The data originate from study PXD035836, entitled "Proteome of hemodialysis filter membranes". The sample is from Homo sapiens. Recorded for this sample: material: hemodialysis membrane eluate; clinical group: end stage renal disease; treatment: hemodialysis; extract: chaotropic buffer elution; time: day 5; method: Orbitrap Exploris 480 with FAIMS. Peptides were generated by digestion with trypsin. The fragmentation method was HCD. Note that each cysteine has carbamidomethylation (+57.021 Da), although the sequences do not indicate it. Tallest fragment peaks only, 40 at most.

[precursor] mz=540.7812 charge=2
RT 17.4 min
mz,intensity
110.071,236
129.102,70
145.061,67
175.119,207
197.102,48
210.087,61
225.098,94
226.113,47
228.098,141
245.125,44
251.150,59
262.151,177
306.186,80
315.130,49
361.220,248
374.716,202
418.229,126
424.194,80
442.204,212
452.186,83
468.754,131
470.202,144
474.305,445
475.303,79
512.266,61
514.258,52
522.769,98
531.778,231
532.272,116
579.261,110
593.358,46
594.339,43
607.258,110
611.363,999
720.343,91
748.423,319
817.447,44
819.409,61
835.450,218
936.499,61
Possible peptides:
  GSTSHHLVSR 99%
Matched intensity: 92%
Source protein: Apolipoprotein B-100 (APOB, P04114)
Position in protein: 1948-1957
Labelled peaks: 110.071: imm(H); 145.061: b2; 175.119: y1; 197.102: internal-SH-CO; 225.098: internal-SH; 228.098: b3-H2O; 245.125: y2-NH3; 251.150: internal-HL; 262.151: y2; 306.186: y5 2+; 315.130: b4-H2O; 361.220: y3; 374.716: y6 2+; 418.229: y7 2+; 442.204: a5; 452.186: b5-H2O; 468.754: y8 2+; 470.202: b5; 474.305: y4; 512.266: y9 2+; 531.778: p-H2O 2+; 532.272: p-NH3 2+; 579.261: a6; 593.358: y5-H2O; 594.339: y5-NH3; 607.258: b6; 611.363: y5; 720.343: b7; 748.423: y6; 817.447: y7-H2O; 819.409: b8; 835.450: y7; 936.499: y8